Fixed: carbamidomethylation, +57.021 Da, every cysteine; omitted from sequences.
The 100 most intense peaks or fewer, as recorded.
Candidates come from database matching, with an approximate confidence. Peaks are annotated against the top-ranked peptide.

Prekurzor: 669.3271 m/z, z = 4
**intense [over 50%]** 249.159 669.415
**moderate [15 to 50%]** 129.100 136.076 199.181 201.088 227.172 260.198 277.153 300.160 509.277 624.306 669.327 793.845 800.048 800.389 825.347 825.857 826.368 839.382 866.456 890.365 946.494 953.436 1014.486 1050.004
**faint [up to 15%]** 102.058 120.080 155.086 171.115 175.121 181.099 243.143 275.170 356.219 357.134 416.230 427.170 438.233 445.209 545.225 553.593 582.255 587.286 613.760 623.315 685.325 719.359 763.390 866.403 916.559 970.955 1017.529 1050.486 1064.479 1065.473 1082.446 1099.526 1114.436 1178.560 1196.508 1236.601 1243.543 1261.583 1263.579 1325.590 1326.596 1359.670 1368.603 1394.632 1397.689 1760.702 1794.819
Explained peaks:
ion	m/z
a(2)	249.159
imm Y	136.076
b(2)	277.153
precursor⁴⁺	669.327
y(22)³⁺	800.048
y(8)	953.436
y(4)	509.277
y(1)-H2O	129.100
y(5)	624.306
y(22)³⁺ M+1	800.389
y(18)²⁺	1014.486
y(19)²⁺	1050.004
y(7)	839.382
y(9)-H2O	1064.479
y(3)	438.233
y(13)²⁺	763.390
y(20)²⁺	1099.526
y(2)	275.170
y(17)²⁺	970.955
y(9)-H2O M+1	1065.473
Match: YLAEVASGDDKKTTIENSQDAYQK
Estimated confidence: very high
PTMs: none
Calculated mass: 2673.2770 Da
Explained intensity: 38%
Cleavages seen: 12 of 23
Species: Cyprinus carpio
Neutral mass: 2673.279 Da
Order not shown by the fragments: Y1-L2, A3-E4, G8-K11, K12-E16, S18-Q19, Q23-K24

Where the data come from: The biological source of the sample is Cyprinus carpio. Conditions of this sample: material: skin mucus; treatment: non-exposed control; group: non-exposed control. The proteins had been digested by trypsin. Note that the instrument was TripleTOF 5600.